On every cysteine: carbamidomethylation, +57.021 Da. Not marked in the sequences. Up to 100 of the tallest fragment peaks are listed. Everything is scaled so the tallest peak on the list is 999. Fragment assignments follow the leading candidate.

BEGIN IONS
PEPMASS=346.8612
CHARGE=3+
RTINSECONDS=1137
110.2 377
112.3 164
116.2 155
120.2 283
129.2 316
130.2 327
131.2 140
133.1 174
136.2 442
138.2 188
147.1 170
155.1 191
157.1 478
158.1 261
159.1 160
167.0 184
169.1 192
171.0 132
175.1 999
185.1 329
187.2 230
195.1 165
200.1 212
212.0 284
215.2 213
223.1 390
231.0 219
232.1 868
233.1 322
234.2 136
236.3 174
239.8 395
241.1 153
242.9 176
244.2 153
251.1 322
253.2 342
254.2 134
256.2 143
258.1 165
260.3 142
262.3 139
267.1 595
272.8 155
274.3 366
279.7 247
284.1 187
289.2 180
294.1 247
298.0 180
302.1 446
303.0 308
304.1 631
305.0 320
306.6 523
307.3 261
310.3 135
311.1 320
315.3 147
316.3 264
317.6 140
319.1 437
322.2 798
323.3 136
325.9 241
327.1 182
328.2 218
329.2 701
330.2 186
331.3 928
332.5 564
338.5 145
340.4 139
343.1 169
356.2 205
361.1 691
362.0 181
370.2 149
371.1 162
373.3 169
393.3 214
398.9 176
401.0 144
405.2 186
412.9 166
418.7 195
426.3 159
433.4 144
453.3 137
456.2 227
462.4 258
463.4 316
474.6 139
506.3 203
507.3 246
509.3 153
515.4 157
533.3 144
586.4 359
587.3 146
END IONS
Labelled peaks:
157.1: a2 or y1-H2O
167.0: b2-H2O
175.1: y1
185.1: b2
232.1: y2
267.1: y5++
289.2: b6++
322.2: b3
343.1: y3-H2O
361.1: y3
362.0: y3 isotope
506.3: b5
533.3: y5
Plausible peptides:
1. ALHIAATEGR	99%
Mods: none; Calculated monoisotopic mass: 1037.5618 Da; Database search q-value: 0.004; Measured neutral mass: 1037.562 Da; Order not fixed by the main ion series: A1-L2, I4-A5

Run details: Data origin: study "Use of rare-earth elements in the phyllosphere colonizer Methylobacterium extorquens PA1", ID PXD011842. Source organism: Methylorubrum extorquens PA1. Recorded for this sample: strain: PA1; material: bacterial cells. The peptides result from digestion with trypsin. Spectra were acquired by HCD fragmentation; the instrument was Orbitrap Fusion. Fragment tolerance: 0.5 m/z.